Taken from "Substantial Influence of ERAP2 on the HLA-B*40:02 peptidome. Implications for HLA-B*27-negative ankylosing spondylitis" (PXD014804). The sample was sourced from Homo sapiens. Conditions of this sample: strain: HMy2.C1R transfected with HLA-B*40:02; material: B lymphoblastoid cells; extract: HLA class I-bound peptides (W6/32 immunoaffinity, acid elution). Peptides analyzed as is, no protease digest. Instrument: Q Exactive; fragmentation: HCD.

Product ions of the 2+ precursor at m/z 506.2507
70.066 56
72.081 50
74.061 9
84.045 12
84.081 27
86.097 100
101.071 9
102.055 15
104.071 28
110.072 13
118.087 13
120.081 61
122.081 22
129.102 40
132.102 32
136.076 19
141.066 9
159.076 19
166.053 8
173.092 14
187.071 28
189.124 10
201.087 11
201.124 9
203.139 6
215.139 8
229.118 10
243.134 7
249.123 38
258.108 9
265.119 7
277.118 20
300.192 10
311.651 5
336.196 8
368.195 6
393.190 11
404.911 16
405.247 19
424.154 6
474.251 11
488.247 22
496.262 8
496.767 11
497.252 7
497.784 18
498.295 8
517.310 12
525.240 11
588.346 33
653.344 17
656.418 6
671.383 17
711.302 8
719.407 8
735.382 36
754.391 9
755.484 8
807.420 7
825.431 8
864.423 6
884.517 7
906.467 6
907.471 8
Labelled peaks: y1 at 132.102 | y2 at 189.124 | y5 at 517.310 | y6 at 588.346 | y7 at 735.382 | y7(2+) at 368.195 | y8 at 864.423 | b2 at 277.118 | b3 at 424.154 | y7-CH4SO at 671.383 | y7-CH4SO(2+) at 336.196 | a2 at 249.123 | precursor-CH4SO(2+) at 474.251 | Imm-T at 74.061 | Imm-E-H2O at 84.045 | Imm-L/I at 86.097 | Imm-E at 102.055 | Imm-F at 120.081
Leading candidate: FEM(ox)ATRAGL (0.99)
Modifications: oxidation on M3
Elemental formula: C43H70N12O14S
Calculated monoisotopic mass: 1010.4855 Da
Matched intensity: 40%
Bond coverage: 6 of 8
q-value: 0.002
Stretches of unproven order: T5-A7